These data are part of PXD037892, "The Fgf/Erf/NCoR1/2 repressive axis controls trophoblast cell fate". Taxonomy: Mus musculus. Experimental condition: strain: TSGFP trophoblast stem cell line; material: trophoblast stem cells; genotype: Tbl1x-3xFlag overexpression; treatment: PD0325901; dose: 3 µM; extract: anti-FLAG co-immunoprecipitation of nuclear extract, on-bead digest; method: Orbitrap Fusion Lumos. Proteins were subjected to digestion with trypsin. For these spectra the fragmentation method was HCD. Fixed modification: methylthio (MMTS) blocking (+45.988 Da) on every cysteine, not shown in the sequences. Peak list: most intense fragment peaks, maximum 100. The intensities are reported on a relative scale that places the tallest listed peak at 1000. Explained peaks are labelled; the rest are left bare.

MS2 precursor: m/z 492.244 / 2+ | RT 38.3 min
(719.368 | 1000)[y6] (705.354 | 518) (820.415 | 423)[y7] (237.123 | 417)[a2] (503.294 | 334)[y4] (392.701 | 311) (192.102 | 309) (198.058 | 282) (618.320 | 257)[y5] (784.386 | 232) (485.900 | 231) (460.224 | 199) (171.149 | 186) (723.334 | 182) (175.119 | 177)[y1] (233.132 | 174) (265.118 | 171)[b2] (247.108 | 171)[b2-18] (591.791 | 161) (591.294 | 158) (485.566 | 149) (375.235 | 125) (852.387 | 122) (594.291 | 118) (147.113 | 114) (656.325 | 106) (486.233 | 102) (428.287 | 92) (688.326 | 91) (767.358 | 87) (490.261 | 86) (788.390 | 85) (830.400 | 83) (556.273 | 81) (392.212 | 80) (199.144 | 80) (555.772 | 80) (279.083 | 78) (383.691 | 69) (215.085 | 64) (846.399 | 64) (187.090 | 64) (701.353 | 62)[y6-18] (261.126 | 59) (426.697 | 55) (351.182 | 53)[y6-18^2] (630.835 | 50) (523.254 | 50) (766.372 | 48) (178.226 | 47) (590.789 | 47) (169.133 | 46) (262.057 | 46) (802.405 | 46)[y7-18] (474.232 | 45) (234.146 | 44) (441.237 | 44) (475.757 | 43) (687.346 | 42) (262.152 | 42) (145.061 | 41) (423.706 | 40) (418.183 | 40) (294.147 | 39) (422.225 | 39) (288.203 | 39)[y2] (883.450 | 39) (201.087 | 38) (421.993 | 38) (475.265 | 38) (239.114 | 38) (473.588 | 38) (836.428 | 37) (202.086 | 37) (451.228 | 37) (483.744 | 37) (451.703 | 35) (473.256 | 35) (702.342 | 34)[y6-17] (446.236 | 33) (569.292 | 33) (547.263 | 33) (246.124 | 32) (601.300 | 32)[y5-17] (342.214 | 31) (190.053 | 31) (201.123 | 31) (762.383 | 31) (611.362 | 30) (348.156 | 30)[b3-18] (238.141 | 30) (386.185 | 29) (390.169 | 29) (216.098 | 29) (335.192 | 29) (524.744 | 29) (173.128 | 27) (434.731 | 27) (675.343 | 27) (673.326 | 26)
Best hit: YTTDSQLR (prob. 98%)
PTMs: none; Molecular formula: C41H66N12O16; Monoisotopic mass: 982.4720 Da; Bond coverage: 6 of 7; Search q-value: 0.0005; From protein: Plasminogen (Plg, P20918); Location: 336-343; Taxon: Mus musculus; Termini: one end was not made by the enzyme